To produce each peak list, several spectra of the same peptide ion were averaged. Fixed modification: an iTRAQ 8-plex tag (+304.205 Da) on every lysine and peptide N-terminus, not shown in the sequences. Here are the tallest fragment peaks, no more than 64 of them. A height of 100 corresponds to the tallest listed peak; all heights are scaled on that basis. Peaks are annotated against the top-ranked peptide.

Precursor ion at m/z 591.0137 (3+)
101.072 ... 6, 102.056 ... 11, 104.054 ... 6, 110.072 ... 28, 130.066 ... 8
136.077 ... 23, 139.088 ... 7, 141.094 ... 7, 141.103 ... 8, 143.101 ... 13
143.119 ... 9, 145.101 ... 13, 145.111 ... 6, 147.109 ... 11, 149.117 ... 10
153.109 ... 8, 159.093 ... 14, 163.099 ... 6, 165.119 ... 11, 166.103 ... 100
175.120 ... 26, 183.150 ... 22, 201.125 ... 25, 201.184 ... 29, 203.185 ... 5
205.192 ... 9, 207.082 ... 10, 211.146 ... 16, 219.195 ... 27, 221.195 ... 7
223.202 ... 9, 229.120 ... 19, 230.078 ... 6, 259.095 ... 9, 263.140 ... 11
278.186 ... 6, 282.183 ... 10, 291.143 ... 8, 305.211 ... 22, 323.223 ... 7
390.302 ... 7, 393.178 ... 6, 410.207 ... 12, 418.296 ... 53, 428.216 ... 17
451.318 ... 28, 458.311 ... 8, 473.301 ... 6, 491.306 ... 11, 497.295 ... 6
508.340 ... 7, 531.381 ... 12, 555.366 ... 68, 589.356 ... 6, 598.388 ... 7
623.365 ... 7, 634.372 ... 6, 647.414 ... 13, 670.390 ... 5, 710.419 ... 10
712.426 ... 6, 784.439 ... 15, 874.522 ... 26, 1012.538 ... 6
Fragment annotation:
175.120,y1
278.186,y5 2+
282.183,internal PLA
305.211,cleaved tag
390.302,a1
418.296,b1
458.311,y4
531.381,b2
555.366,y5
670.390,y6
784.439,y7
874.522,b5
1012.538,y9
Call: LLDIDINDPLAVR [confident, 99%]
Modifications: only the fixed ones; Bond coverage: 9 of 12; Protein match: Tyrosine recombinase XerC (xerC, P0A8P6); Position in protein: 122-134

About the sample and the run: The sample comes from Escherichia coli. MS2 fragmentation method: HCD.